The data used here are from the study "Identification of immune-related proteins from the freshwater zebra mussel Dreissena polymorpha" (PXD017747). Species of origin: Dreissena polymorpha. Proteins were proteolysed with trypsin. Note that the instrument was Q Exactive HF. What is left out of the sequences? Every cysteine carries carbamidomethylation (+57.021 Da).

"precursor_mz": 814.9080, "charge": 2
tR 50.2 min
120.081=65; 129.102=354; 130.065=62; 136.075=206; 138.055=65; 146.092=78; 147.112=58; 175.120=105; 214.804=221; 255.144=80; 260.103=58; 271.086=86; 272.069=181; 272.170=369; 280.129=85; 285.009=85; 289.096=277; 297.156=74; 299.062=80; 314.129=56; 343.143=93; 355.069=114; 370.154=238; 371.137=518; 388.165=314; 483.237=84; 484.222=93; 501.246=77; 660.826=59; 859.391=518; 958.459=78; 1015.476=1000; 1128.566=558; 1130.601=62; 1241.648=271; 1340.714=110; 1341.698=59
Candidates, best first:
* QCVIIGVGGEQSEPR [0.99]
Chemical formula: C67H113N21O24S | Precursor error: +1.6 ppm | Matched intensity: 72% | Bond coverage: 8 of 14 | Protein: Profilin (DPMN_138957, A0A9D4G4V5) | Protein positions: 98-112 | Protein's organism: Dreissena polymorpha
Peaks accounted for:
m/z 175.120: y1+
m/z 272.170: y2+
m/z 859.391: y8+
m/z 958.459: y9+
m/z 1015.476: y10+
m/z 1128.566: y11+
m/z 1241.648: y12+
m/z 1340.714: y13+
m/z 289.096: b2+
m/z 388.165: b3+
m/z 501.246: b4+
m/z 255.144: y2-NH3+
m/z 271.086: b2-H2O+
m/z 272.069: b2-NH3+
m/z 370.154: b3-H2O+
m/z 371.137: b3-NH3+
m/z 483.237: b4-H2O+
m/z 484.222: b4-NH3+